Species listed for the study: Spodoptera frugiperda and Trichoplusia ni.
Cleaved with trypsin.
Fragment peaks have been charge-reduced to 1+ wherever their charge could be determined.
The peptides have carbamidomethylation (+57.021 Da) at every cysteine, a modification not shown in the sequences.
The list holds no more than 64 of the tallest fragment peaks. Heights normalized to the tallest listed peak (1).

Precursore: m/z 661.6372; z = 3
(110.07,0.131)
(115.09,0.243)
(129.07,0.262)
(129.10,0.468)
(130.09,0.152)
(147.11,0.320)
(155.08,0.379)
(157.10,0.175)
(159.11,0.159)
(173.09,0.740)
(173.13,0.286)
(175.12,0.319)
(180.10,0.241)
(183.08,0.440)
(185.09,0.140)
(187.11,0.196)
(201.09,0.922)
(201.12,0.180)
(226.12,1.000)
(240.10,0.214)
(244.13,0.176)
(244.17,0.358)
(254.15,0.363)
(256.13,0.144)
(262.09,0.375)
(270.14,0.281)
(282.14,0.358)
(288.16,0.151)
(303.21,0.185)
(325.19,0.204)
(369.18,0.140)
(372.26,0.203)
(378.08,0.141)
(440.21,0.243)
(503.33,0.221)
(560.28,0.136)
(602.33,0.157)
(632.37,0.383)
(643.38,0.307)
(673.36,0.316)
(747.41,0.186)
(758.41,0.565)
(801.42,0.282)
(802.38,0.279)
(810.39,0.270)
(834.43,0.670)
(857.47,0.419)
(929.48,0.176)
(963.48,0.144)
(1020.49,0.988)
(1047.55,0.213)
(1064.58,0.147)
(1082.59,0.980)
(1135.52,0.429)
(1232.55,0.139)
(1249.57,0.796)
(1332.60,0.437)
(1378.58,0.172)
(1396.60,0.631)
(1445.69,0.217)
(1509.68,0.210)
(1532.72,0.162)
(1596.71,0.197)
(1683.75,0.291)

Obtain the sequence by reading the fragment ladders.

The precursor has m/z 661.6372 and charge 3+, which gives a neutral mass of 1981.890 Da.

Here is the y series, read from the C-terminus and starting from water plus a proton (19.018):
y1 147.11: +128.09 = K
y2 303.21: +156.10 = R
y4 503.33: +200.12 = possibly L/I + S, or T + V
y5 632.37: +129.04 = E
y6 747.41: +115.04 = D
y7 834.43: +87.02 = S
y8 963.48: +129.05 = E
y9 1020.49: +57.01 = G
y10 1135.52: +115.03 = D
y11 1249.57: +114.05 = N
y12 1396.60: +147.03 = M(+15.99)
y13 1509.68: +113.08 = L/I
y14 1596.71: +87.03 = S
y15 1683.75: +87.04 = S
MH+ - last y ion: 299.15 = possibly L/I + W

What the steps support is <299.15>SSLM(ox)NDGESDE<200.12>RK; they leave the rest open. L is written for L/I.

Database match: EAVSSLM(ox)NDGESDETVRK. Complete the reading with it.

Gap 299.15 -> EAV (299.148)
Gap 200.12 -> TV (200.116)
Total: 1981.890 Da calculated, 1981.890 Da from the precursor.

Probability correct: 99%
What each peak is: y1-H2O 129.10, y1-NH3 130.09, y1 147.11, internal VS-CO 159.11, a2 173.09, internal SL-CO 173.13, b2-H2O 183.08, internal VS 187.11, b2 201.09, internal SL 201.12, internal M(ox)N 262.09, internal SSL-H2O 270.14, b3-H2O 282.14, internal SSL 288.16, y2 303.21, b4-H2O 369.18, y4 503.33, y5 632.37, y6 747.41, y7 834.43, y8 963.48, y9 1020.49, y10 1135.52, y11-NH3 1232.55, y11 1249.57, y12-CH4SO 1332.60, y12-H2O 1378.58, y12 1396.60, y13-CH4SO 1445.69, y13 1509.68, y14-CH4SO 1532.72, y14 1596.71, y15 1683.75